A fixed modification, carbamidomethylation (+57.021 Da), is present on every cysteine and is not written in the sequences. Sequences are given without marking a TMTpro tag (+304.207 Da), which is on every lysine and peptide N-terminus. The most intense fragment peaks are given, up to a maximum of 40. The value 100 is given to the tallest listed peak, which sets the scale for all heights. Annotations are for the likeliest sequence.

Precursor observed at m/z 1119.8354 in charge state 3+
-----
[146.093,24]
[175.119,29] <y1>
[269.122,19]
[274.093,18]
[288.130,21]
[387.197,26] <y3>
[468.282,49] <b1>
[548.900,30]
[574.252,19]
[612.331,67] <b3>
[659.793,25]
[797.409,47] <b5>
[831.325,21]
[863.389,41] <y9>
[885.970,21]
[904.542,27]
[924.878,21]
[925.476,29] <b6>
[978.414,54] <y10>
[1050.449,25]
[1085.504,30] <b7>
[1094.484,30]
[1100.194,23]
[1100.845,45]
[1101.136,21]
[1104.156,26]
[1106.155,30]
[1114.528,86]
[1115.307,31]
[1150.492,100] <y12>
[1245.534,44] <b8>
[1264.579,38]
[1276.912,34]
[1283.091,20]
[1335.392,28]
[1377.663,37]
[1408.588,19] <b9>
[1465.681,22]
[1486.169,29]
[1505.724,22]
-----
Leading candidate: YGSGQQCCYTADGTQLLTADSSGGSTPDR
Estimated confidence: good
Alternative assignments: none in contention
PTMs: only the fixed ones
Molecular formula: C130[13C]7H214N38[15N]2O54S2
Theoretical neutral mass: 3356.4846 Da
Matched intensity: 40%
Bonds covered: 12 of 28
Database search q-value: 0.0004
Protein: Sushi domain-containing protein 2 (SUSD2, Q9UGT4)
Protein positions: 360-388
Protein's organism: Homo sapiens
Order not fixed by the main ion series: G2-S3, G4-Q5, T10-L17, T18-A19, S21-T26, P27-D28

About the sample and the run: Sample origin: Homo sapiens. The protein sample was treated with trypsin for digestion. Precursors were fragmented using HCD; instrument: Orbitrap Astral.